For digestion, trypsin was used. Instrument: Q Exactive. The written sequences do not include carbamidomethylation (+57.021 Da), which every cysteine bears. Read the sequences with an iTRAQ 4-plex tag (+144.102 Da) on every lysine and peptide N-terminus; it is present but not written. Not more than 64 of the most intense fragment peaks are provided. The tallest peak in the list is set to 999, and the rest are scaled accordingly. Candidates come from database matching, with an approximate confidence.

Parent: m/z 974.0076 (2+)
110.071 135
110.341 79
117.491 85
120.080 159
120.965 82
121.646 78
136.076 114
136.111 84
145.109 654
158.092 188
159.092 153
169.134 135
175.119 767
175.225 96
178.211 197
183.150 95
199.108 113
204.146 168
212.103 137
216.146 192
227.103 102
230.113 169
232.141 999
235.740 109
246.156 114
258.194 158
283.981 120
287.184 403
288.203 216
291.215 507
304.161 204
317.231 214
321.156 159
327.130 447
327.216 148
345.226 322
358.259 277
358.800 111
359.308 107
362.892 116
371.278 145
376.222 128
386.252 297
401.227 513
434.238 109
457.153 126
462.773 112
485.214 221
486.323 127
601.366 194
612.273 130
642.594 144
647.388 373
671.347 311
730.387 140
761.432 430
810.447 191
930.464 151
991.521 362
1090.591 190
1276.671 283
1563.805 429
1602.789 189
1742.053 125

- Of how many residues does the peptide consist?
  Its length is 15 residues.

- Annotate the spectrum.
  m/z 136.08: Y immonium
m/z 145.11: intact tag
m/z 158.09: y1-NH3
m/z 159.09: W immonium
m/z 175.12: y1
m/z 204.15: a1
m/z 232.14: b1
m/z 317.23: a2
m/z 321.16: y2-NH3
m/z 327.13: internal-PND
m/z 327.22: b2-H2O
m/z 345.23: b2
m/z 376.22: internal-VLY
m/z 434.24: y3-NH3
m/z 647.39: y5
m/z 671.35: b5
m/z 761.43: y6
m/z 991.52: y8
m/z 1090.59: y9
m/z 1276.67: y10
m/z 1602.79: y13

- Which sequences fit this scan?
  {"SLPNDWVTENPVLYR": 0.99}

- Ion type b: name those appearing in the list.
  b1, b2 and b5.

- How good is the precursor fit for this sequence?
  Theory gives m/z 974.0083; the error is then -0.7 ppm.

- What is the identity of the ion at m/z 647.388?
  What appears at m/z 647.388 is y5, namely the last 5 residues (PVLYR), charge 1+.